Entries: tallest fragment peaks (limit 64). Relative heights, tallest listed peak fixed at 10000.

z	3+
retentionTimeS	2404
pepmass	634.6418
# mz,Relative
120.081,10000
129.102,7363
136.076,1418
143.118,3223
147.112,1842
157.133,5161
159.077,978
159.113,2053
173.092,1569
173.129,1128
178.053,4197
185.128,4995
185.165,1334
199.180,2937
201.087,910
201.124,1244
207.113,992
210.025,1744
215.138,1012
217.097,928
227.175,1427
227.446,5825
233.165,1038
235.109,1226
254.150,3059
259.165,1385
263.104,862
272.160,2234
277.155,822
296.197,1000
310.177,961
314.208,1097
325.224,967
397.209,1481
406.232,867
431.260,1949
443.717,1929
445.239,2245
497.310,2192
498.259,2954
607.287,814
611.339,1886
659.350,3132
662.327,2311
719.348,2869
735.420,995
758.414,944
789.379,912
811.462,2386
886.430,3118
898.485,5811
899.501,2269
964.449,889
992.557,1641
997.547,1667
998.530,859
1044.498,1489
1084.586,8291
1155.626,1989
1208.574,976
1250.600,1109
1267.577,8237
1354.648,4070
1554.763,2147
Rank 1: EAFSLFDKD[+57.0215]GDGTITTK
Confidence in the match: 15%
Could also be: EAFSLFDKDGD[+57.0215]GTITTK (15%)
The doubt is over which residue is modified.
Observed mass: 1900.904 Da
What each peak is for the first candidate:
120.081: imm(F)
129.102: y1-H2O
1354.648: y12
1554.763: y14
147.112: y1
173.092: a2
201.087: b2
964.449: y9

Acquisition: The origin of the sample is Mus musculus. Sample conditions: strain: C57BL/6; material: bone marrow; method: proteomics LC-MS/MS, Orbitrap Exploris 240. Proteins were subjected to digestion with trypsin.